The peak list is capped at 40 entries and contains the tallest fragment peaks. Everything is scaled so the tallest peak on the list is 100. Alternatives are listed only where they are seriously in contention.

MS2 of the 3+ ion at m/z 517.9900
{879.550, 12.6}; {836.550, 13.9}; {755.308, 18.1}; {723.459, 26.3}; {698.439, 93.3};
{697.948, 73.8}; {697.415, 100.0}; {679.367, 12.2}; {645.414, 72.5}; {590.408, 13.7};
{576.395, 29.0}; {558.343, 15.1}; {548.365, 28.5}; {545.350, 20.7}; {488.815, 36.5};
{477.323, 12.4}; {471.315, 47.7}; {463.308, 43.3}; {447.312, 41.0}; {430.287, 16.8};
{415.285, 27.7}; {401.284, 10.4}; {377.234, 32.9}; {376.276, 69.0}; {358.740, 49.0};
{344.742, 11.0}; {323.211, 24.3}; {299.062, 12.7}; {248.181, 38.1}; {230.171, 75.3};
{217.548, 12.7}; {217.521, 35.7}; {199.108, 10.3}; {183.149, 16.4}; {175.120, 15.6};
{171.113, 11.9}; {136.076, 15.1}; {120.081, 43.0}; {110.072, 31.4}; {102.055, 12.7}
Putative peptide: [+229.1629]-GLAPEPLPTAK[+229.1629]
Confidence: confident, 99%
Modifications: a TMT 6/10/11-plex tag on the N-terminus and a TMT 6/10/11-plex tag on K11
Molecular formula: C66[13C]8H124N14[15N]2O19
Backbone bonds with an ion: 6 of 10
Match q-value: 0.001
Neutral mass: 1550.948 Da
Labelled peaks: 697.415: b5, 230.171: whole tag, 645.414: y4, 376.276: y1, 471.315: b3, 447.312: y2, 548.365: y3, 323.211: y4++, 430.287: y2-NH3, 102.055: imm. E

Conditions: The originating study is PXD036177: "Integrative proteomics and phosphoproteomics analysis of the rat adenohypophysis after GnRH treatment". Sample organism: Rattus norvegicus. Sample details: material: adenohypophysis; multiplexed conditions: negative control and GnRH (gonadorelin) treated. Proteolysis: trypsin. MS/MS on Q Exactive HF, fragmentation by HCD.